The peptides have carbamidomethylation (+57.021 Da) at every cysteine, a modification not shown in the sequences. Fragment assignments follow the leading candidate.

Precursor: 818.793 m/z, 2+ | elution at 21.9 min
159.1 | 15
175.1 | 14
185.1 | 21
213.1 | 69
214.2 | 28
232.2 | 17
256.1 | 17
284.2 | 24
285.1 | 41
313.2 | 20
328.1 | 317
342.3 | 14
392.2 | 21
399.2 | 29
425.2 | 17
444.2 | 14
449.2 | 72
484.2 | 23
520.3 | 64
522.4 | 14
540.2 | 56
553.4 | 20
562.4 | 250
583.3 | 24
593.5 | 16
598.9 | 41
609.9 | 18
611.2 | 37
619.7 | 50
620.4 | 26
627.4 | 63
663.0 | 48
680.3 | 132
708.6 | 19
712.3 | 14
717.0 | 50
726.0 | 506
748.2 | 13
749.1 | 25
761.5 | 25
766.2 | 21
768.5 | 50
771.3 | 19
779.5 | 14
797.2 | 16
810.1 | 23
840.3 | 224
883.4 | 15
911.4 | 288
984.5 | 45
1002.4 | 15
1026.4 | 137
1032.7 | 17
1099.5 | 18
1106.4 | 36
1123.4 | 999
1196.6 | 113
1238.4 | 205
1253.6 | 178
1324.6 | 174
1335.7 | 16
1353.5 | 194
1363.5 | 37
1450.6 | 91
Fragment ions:
175.1 → y1
392.2 → y3
449.2 → y4
520.3 → y5
680.3 → y6
840.3 → y7
911.4 → y8
1026.4 → y9
1123.4 → y10
562.4 → y10++
1238.4 → y11
619.7 → y11++
1353.5 → y12
1450.6 → y13
726.0 → y13++
761.5 → y14++
284.2 → b3
399.2 → b4
611.2 → b6
1106.4 → y10-NH3
717.0 → y13-H2O++
159.1 → a2
256.1 → a3
583.3 → a6
Assignment: DAPDDPDACCAGGCR 99%
Elemental formula: C60H93N21O27S3; Calculated monoisotopic mass: 1635.5712 Da; Share of listed intensity explained: 67%; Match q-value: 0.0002; Precursor neutral mass: 1635.571 Da

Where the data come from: Experimental condition: run type: fraction series; organism: Candidatus Nanohaloarchaeum antarcticus with Halorubrum lacusprofundi (enrichment co-culture); material: cells (whole cell protein extract); extract: SDS-PAGE gel slice, in-gel trypsin digest; fraction: gel slice below 52 kDa. Digestion was done with trypsin. The spectra were recorded on Orbitrap Fusion Lumos. Expect fragment mass errors of up to 0.5 m/z.